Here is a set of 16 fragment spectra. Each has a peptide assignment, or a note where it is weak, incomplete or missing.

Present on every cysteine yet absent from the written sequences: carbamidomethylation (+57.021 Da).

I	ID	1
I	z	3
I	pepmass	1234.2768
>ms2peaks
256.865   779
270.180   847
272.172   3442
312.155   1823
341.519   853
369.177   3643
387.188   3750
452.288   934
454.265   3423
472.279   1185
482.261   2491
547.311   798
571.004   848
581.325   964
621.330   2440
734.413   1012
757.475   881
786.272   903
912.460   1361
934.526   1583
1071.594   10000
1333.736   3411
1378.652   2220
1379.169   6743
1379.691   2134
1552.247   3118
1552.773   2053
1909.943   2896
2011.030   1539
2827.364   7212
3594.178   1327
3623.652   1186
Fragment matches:
- 270.180: internal-GIV
- 272.172: y2
- 312.155: b3-H2O
- 369.177: b4-H2O
- 387.188: b4
- 482.261: b5-H2O
- 581.325: b6-H2O
- 621.330: y5
- 734.413: y6
- 934.526: y8
- 1071.594: y9
- 1333.736: y11
- 1378.652: y24++
- 1909.943: y16
- 2011.030: y17
- 2827.364: y25
Call: ESIGIVFQAPSSDDMLTGYENLYVHSLLYSVPR (confidence 0.90)
Elemental formula: C167H254N40O53S
Cleavages seen: 11 of 32

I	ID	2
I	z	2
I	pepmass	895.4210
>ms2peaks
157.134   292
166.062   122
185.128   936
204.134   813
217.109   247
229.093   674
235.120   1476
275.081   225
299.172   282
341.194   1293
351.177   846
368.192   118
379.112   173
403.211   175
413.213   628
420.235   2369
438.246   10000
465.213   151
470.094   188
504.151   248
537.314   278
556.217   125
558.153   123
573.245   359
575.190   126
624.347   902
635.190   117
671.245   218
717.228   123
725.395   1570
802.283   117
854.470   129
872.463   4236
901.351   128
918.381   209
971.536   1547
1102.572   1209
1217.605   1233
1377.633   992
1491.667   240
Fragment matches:
- 157.134: a2
- 185.128: b2
- 204.134: y2
- 229.093: internal-NN
- 235.120: internal-PH
- 275.081: internal-NC
- 299.172: b3
- 341.194: y3
- 413.213: b4
- 420.235: y4-H2O
- 438.246: y4
- 504.151: internal-NNCD
- 537.314: y5
- 556.217: b5-NH3
- 573.245: b5
- 624.347: y6
- 671.245: b6-NH3
- 725.395: y7
- 802.283: b7-NH3
- 872.463: y8
- 901.351: b8-NH3
- 918.381: b8
- 971.536: y9
- 1102.572: y10
- 1217.605: y11
- 1377.633: y12
- 1491.667: y13
Call: LANNCDMVFTSVPHGK (confidence 0.99)
Elemental formula: C76H120N22O24S2
Cleavages seen: 13 of 15

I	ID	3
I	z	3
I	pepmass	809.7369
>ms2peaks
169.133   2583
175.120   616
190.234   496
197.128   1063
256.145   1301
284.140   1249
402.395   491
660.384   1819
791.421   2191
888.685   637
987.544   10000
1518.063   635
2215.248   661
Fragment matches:
- 169.133: internal-PV-CO
- 175.120: y1
- 197.128: internal-PV
- 256.145: internal-PW-CO
- 284.140: internal-PW
- 660.384: y6
- 791.421: y7
- 987.544: y9
Call: DIKYNQYTMPWPVMGPIFAR (confidence 0.60); or other (confidence 0.40)

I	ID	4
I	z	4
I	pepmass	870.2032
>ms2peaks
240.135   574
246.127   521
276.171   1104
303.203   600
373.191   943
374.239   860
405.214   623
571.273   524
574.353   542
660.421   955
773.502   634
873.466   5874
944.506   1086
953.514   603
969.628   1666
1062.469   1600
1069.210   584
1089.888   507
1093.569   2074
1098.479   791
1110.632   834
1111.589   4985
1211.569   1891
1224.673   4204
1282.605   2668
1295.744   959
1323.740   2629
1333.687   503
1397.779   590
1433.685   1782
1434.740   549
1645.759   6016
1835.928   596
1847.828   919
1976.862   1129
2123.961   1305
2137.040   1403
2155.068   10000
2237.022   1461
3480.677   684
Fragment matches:
- 303.203: y3
- 374.239: y4
- 571.273: internal-PSDSIA
- 574.353: y6
- 873.466: y9
- 944.506: y10
- 953.514: b9
- 1093.569: b11-H2O
- 1111.589: b11
- 1224.673: b12
- 1295.744: a13
- 1323.740: b13
- 1333.687: y13
- 1434.740: y14
- 2137.040: y21-H2O
- 2155.068: y21
Call: NVGGDRIQLTGLVPEGVNSHTFELAPSDSIAVGK (confidence 0.90)
Elemental formula: C151H245N43O51
Cleavages seen: 11 of 33

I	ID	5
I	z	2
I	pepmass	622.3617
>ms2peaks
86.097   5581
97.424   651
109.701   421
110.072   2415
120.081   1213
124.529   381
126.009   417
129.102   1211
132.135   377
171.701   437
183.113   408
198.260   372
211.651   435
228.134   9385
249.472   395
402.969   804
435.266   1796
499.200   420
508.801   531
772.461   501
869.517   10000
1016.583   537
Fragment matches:
- 86.097: L/I immonium
- 120.081: F immonium
- 129.102: y1-H2O
- 228.134: b2
- 435.266: y7++
- 508.801: y8++
- 772.461: y6
- 869.517: y7
- 1016.583: y8
Call: LNFPQDIIRK (confidence 0.90)
Elemental formula: C57H94N16O15
Cleavages seen: 3 of 9

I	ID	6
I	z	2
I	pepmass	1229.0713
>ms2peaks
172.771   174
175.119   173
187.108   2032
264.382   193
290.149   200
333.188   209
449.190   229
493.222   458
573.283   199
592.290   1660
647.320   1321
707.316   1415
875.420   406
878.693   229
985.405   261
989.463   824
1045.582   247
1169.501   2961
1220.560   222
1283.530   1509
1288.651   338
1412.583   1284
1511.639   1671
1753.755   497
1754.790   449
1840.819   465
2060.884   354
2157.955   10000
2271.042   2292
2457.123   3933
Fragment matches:
- 175.119: y1
- 187.108: b2
- 333.188: y3
- 493.222: y4
- 592.290: y5
- 707.316: y6
- 985.405: y8
- 1045.582: b11
- 1169.501: y10
- 1220.560: prec-NH3++
- 1283.530: y11
- 1288.651: b13
- 1412.583: y12
- 1511.639: y13
- 1753.755: y16
- 1840.819: y17
- 2060.884: y19
- 2157.955: y20
- 2271.042: y21
- 2457.123: prec
Call: SVLPGYSGGKVENPSYDDVCTGR (confidence 0.99)
Elemental formula: C104H161N29O38S
Cleavages seen: 15 of 22

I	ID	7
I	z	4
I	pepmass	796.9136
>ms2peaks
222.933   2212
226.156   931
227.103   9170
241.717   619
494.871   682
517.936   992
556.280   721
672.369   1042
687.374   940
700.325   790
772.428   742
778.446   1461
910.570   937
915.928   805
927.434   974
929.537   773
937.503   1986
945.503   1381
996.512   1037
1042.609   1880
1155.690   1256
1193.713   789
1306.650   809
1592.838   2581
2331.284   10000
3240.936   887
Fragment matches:
- 672.369: y5
- 929.537: y7
- 937.503: y16++
- 1042.609: y8
- 1155.690: y9
Call: LSPEPKDFPDGKDGFNDGLILTRPEWIK (confidence 0.60); or other (confidence 0.40)

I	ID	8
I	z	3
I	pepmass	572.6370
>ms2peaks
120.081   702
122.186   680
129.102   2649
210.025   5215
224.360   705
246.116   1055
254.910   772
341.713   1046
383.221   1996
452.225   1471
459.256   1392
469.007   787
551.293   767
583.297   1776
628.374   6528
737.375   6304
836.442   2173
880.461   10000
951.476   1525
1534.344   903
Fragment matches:
- 383.221: b7++
- 452.225: y3
- 551.293: y4
- 628.374: b6
- 737.375: y5
- 836.442: y6
- 880.461: b8
- 951.476: y7
Call: RLISTGHDVWVYNR (confidence 0.90)
Elemental formula: C77H118N24O21
Cleavages seen: 6 of 13

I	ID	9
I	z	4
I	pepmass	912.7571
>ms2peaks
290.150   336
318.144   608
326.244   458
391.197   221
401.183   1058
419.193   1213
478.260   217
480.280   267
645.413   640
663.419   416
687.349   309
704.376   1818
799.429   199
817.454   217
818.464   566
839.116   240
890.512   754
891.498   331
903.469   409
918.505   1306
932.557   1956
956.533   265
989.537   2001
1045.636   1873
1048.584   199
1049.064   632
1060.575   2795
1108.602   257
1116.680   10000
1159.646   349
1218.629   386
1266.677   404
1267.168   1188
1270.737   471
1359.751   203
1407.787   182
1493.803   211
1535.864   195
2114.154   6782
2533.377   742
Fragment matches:
- 318.144: internal-PGY
- 326.244: b3
- 419.193: internal-PGYT
- 480.280: y4
- 645.413: b6-H2O
- 663.419: b6
- 687.349: y6-NH3
- 704.376: y6
- 817.454: y7
- 918.505: y8
- 932.557: b9
- 989.537: y9
- 1045.636: b10
- 1048.584: y20-H2O++
- 1049.064: y20-NH3++
- 1060.575: y10
- 1116.680: b11
- 1159.646: y11
- 1266.677: y24++
- 1267.168: y24++ isotope
- 1270.737: b13
- 1407.787: b28-NH3++
- 2114.154: y20
Call: IIVISHPTAIAPGYTPVLHAHTAQVAATISHFVSK (confidence 0.90)
Elemental formula: C169H267N45O45
Cleavages seen: 14 of 34

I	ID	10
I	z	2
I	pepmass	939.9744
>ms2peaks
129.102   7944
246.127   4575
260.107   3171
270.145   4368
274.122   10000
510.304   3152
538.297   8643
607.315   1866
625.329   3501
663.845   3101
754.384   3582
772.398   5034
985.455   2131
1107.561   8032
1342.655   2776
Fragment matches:
- 246.127: internal-CL-CO
- 260.107: internal-VC
- 270.145: b3-H2O
- 274.122: internal-CL
- 510.304: a5
- 538.297: b5
- 607.315: b6-H2O
- 625.329: b6
- 754.384: b7-H2O
- 772.398: b7
- 1107.561: y10
Call: LSSLHSFPDGGKVVCLY (confidence 0.60); or other (confidence 0.40)

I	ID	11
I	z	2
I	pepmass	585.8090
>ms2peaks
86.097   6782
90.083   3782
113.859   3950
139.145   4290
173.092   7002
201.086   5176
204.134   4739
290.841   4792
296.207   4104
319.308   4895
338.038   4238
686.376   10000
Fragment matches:
- 86.097: L/I immonium
- 173.092: a2
- 201.086: b2
- 204.134: y2
- 686.376: y7
Call: AELGNPNSAIGK (confidence 0.90)
Elemental formula: C49H83N15O18
Cleavages seen: 3 of 11

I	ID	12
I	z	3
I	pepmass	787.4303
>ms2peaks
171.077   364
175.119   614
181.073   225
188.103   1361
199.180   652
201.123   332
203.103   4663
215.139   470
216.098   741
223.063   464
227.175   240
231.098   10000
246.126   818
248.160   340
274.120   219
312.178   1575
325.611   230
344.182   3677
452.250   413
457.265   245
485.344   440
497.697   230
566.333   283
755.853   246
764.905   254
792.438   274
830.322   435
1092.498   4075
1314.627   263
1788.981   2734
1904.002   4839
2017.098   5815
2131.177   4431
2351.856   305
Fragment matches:
- 199.180: internal-LL-CO
- 201.123: internal-LS
- 203.103: a2
- 227.175: internal-LL
- 231.098: b2
- 248.160: y2
- 344.182: b3
- 452.250: y4
- 457.265: b4
- 1788.981: y16
- 1904.002: y17
- 2017.098: y18
Call: TELLDGDIVRKELSPELGFTK (confidence 0.90)
Elemental formula: C105H174N26O35
Cleavages seen: 6 of 20

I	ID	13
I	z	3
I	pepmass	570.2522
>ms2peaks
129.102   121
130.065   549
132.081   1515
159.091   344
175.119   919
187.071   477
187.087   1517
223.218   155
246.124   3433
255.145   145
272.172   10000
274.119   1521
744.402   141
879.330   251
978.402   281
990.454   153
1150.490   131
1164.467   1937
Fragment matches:
- 159.091: W immonium
- 175.119: y1
- 187.071: internal-GE
- 246.124: a2
- 255.145: y2-NH3
- 272.172: y2
- 274.119: b2
- 744.402: y7
- 990.454: y9
- 1150.490: y10
Call: SWGEVCDMTAGKDPR (confidence 0.90)
Elemental formula: C70H109N21O25S2
Cleavages seen: 6 of 14

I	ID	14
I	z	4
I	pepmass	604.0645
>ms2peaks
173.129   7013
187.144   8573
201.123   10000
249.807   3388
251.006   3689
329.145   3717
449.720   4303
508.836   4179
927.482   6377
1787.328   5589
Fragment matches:
- 173.129: a2
- 201.123: b2
- 927.482: y8
Call: VTLYESGHVVGGSTVTVEHEGKK (confidence 0.60); or other (confidence 0.40)

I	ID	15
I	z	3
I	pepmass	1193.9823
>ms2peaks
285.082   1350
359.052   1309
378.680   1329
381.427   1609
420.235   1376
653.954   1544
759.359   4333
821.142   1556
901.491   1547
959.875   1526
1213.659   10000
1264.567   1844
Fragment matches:
- 420.235: y3
- 759.359: b7
- 1213.659: y11
Call: RLSEASDGLDIEGLIVTNIEKIGPQDLAVLCLK (confidence 0.60); or other (confidence 0.40)

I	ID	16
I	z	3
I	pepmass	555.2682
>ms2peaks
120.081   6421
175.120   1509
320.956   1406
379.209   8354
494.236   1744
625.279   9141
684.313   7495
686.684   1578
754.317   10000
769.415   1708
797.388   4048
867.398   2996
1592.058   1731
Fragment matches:
- 120.081: F immonium
- 175.120: y1
- 379.209: y3
- 494.236: y4
- 625.279: y5
- 684.313: b7
- 754.317: y6
- 797.388: b8
- 867.398: y7
Call: GHEGVFGIIEMDGFR (confidence 0.99)
Elemental formula: C74H110N20O22S
Cleavages seen: 7 of 14

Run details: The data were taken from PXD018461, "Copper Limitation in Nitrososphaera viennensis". Species: Nitrososphaera viennensis EN76. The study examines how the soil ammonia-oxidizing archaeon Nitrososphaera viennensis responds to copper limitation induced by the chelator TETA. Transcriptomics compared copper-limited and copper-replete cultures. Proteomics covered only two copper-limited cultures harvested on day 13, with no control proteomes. Proteins were proteolysed with trypsin. Acquired on Q Exactive Plus. Fragments with a clear isotope pattern were recalculated as singly charged ions.